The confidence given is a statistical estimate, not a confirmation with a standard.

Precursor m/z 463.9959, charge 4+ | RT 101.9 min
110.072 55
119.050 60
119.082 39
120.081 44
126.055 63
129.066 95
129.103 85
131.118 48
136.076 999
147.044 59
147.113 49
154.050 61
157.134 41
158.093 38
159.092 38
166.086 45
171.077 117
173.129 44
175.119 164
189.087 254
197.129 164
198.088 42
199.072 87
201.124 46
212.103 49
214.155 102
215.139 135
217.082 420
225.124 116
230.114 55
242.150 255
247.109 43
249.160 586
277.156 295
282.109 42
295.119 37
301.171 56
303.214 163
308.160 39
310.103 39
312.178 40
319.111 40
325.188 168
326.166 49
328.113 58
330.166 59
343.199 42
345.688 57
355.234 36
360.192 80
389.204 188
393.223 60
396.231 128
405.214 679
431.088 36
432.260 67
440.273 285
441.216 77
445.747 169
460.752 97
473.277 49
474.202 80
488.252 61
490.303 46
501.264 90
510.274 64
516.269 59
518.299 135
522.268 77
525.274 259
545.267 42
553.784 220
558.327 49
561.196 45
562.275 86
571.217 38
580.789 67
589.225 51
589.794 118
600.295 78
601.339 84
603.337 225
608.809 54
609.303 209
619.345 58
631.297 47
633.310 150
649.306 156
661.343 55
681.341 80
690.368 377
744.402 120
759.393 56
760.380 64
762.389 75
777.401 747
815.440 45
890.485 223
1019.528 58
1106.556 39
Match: YLQLTQSELSSYHRK
Reliability: 99%
Other possibilities: none close
Monoisotopic mass: 1851.9479 Da | Precursor mass error: +3.5 ppm | Matched intensity: 67% | Bonds covered: 13 of 14 | Organism: Homo sapiens
Marked peaks:
147.113,y1
303.214,y2
440.273,y3
603.337,y4
690.368,y5
345.688,y5 2+
777.401,y6
389.204,y6 2+
890.485,y7
445.747,y7 2+
1019.528,y8
1106.556,y9
553.784,y9 2+
277.156,b2
405.214,b3
518.299,b4
619.345,b5
129.103,y1-H2O
759.393,y6-H2O
760.380,y6-NH3
545.267,y9-NH3 2+
608.809,y10-H2O 2+
609.303,y10-NH3 2+
601.339,b5-H2O
249.160,a2
490.303,a4
173.129,int LS-CO
189.087,int SE-CO
197.129,int LT-H2O
199.072,int SE-H2O
201.124,int LS
212.103,int TQ-H2O
214.155,int LQ-CO
215.139,int LT
217.082,int SE
230.114,int TQ
242.150,int LQ
325.188,int QLT-H2O
330.166,int SEL
343.199,int QLT
355.234,int LQL
110.072,H immonium
136.076,Y immonium

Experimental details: The sample derives from Homo sapiens. Experimental condition: strain: HEK293T; material: cells; method: Q Exactive, data-dependent MS/MS. The proteins underwent trypsin digestion. Fragmentation method: HCD.